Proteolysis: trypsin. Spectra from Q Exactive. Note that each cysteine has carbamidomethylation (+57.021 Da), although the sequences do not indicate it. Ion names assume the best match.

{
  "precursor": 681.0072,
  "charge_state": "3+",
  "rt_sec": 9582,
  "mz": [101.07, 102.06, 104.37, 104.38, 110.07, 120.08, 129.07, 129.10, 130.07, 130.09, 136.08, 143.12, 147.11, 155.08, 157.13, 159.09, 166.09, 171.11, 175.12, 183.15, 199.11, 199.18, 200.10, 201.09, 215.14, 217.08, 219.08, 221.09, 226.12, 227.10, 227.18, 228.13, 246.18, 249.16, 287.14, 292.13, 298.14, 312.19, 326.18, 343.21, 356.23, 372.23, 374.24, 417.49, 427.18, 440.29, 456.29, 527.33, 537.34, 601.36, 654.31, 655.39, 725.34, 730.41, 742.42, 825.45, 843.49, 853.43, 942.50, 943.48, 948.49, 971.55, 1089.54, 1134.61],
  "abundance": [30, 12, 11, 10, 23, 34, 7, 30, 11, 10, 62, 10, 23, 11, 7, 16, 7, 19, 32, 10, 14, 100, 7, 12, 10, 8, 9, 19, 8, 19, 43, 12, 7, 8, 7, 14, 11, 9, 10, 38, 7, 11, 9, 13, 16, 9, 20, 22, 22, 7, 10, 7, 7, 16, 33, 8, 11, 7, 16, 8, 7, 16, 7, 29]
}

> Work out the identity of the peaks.
y_1 175.12
y_3 343.21
y_4 456.29
y_5 527.33
y_6 655.39
y_7 742.42
y_9 942.50
y_10 1089.54
b_2 129.07
b_3 226.12
b_7 654.31
y_3-NH3 326.18
a_2 101.07
int SQA 287.14
int APE 298.14
int PEAE 427.18
imm(E) 102.06

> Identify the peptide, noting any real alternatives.
GAPEAEVQAVM[+15.9949]AESQALPAR, confident, 99%
Another precursor seems to contribute: IIYGALEQVQVK [z=2] - y_1 147.11, b_2 227.18, y_2 246.18, y_3 374.24, y_5 601.36, y_6 730.41, y_7 843.49, y_9 971.55, y_10 1134.61